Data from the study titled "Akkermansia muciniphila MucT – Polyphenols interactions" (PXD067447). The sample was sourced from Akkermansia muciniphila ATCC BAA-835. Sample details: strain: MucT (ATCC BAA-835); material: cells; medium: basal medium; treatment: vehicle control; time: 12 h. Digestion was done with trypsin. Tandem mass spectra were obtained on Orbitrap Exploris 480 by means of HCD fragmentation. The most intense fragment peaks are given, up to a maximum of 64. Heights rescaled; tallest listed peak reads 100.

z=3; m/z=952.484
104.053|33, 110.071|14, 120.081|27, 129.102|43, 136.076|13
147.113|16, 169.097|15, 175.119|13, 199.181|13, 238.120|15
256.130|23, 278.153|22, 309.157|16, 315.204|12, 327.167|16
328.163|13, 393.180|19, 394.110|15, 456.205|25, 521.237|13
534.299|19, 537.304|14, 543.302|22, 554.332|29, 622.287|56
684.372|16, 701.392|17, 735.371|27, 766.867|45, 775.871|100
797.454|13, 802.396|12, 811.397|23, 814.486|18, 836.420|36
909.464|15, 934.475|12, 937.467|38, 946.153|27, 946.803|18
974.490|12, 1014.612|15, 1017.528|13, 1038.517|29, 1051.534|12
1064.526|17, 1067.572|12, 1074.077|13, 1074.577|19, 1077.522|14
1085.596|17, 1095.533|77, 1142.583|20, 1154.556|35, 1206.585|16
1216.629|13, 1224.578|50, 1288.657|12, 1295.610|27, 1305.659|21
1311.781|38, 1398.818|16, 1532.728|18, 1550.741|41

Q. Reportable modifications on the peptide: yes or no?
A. No.

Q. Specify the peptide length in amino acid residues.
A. The peptide has 27 residues.

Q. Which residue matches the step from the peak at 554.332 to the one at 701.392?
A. The gap equals 147.060 and corresponds to phenylalanine (F), which has a residue mass of 147.068.

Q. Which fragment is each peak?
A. 104.05 (imm. M) | 120.08 (imm. F) | 129.10 (y1-H2O) | 147.11 (y1) | 169.10 (AP internal) | 199.18 (a2) | 238.12 (PGT-H2O internal) | 256.13 (PGT internal) | 278.15 (y2) | 327.17 (APGT internal) | 328.16 (NNV internal) | 393.18 (y3) | 521.24 (y4) | 537.30 (b5-NH3) | 554.33 (b5) | 622.29 (y5) | 684.37 (b6-NH3) | 701.39 (b6) | 735.37 (y6) | 766.87 (y15-H2O^2) | 775.87 (y15^2) | 797.45 (b7-NH3) | 802.40 (y16-H2O^2) | 811.40 (y16^2) | 814.49 (b7) | 836.42 (y7) | 937.47 (y8) | 946.80 (precursor-NH3^3) | 1038.52 (y9) | 1077.52 (y10-H2O) | 1085.60 (b10-H2O) | 1095.53 (y10) | 1206.59 (y11-H2O) | 1216.63 (b11-H2O) | 1224.58 (y11) | 1288.66 (b12-NH3) | 1295.61 (y12) | 1532.73 (y15-H2O) | 1550.74 (y15)

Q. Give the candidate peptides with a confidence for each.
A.
- LLNNVFLSTTMAPGTAEGTTTITQDMK, probability 0.90

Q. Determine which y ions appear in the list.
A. y1, y2, y3, y4, y5, y6, y7, y8, y9, y10, y11, y12, y15 and y16.